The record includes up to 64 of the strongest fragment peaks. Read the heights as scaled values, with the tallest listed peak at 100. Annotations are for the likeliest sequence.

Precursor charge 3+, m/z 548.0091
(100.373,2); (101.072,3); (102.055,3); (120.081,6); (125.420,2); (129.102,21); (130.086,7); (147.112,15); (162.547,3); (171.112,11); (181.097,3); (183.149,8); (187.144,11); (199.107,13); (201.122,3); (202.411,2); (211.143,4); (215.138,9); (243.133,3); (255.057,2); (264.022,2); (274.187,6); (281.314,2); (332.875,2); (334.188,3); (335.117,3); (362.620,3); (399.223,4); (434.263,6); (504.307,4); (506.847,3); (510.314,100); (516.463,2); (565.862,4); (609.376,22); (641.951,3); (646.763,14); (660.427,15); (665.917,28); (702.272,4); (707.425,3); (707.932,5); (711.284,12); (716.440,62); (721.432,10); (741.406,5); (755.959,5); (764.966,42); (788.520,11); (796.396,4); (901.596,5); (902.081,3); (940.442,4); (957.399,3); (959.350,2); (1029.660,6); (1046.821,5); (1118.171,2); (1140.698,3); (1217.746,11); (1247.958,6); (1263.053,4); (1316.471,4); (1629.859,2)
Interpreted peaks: 147.112 y1, 434.263 y4, 660.427 y6, 788.520 y7, 901.596 y8, 1029.660 y9, 565.862 y10++, 1217.746 y11, 609.376 y11++, 665.917 y12++, 716.440 y13++, 764.966 y14++, 510.314 y14+++, 211.143 b2, 741.406 b7, 129.102 y1-H2O, 130.086 y1-NH3, 707.932 y13-NH3++, 755.959 y14-H2O++, 183.149 a2, 171.112 int. PT-CO, 181.097 int. PT-H2O, 187.144 int. TI-CO, 199.107 int. PT, 201.122 int. IS, 215.138 int. TI, 399.223 int. PTIS, 101.072 imm(Q)
Sequences that fit: {"IPTISTQLKILSTVK": "99%"}
Backbone bonds with an ion: 11 of 14 | From protein: Vinculin (VCL, P18206) | Organism: Homo sapiens | Neutral mass: 1641.005 Da

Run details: Origin (species): Homo sapiens. The sample was digested using trypsin. Precursors were fragmented using HCD.